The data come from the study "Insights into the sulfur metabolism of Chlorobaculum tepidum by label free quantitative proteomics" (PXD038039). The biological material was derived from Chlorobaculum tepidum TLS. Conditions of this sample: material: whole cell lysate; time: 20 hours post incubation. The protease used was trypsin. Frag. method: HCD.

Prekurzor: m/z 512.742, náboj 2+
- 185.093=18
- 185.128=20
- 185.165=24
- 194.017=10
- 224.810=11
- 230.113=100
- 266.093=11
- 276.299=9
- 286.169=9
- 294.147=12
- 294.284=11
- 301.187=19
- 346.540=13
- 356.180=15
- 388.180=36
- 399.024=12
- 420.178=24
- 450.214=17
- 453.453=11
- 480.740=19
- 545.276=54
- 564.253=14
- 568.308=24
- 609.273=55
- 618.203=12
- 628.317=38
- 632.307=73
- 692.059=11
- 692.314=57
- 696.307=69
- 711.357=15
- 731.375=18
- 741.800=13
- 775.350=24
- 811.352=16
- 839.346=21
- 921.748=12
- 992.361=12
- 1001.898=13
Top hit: TGAVSPAM(+15.99)M(+15.99)K (90%)
Mods: oxidation on M8 and oxidation on M9; Chemical formula: C41H73N11O15S2; Monoisotopic mass: 1023.4729 Da; Bond coverage: 4 of 9; Protein: Dihydroxy-acid dehydratase (ilvD, Q8KER4); Position in protein: 394-403; Protein's organism: Chlorobaculum tepidum; Order not shown by the fragments: T1-A3, P6-M8, M9-K10
Assigned peaks:
230.113 b3
294.147 y2
545.276 y5-CH4SO
609.273 y5
632.307 y6-CH4SO
696.307 y6
731.375 y7-CH4SO